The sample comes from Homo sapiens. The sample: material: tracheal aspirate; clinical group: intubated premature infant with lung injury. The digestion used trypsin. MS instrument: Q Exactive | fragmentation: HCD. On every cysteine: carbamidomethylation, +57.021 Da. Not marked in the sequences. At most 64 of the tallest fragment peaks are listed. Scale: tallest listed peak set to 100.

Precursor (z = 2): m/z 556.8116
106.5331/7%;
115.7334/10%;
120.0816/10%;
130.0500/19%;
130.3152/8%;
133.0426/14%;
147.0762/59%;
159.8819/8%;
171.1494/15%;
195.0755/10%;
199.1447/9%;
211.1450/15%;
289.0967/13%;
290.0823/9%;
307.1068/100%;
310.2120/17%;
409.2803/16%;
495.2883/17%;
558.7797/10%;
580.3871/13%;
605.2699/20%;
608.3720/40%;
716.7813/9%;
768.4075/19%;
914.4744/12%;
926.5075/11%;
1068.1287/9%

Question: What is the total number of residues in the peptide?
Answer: Peptide length = 11 residues.

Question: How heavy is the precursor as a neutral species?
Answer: Take the m/z, subtract 1.00728, multiply what remains by 2, and you get 1111.609 Da.

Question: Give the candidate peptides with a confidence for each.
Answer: VVPLVAGGICQ - near certain, 99%

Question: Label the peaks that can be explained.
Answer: y1 = 147.08; y2 = 307.11; y6 = 605.27; y9 = 914.47; b2 = 199.14; b4 = 409.28; y1-NH3 = 130.05; y2-H2O = 289.10; y2-NH3 = 290.08; a2 = 171.15; int(PL) = 211.15; int(VPL) = 310.21; int(PLVAGG) = 495.29; immonium C(cam) = 133.04

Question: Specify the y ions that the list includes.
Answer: y1, y2, y6 and y9.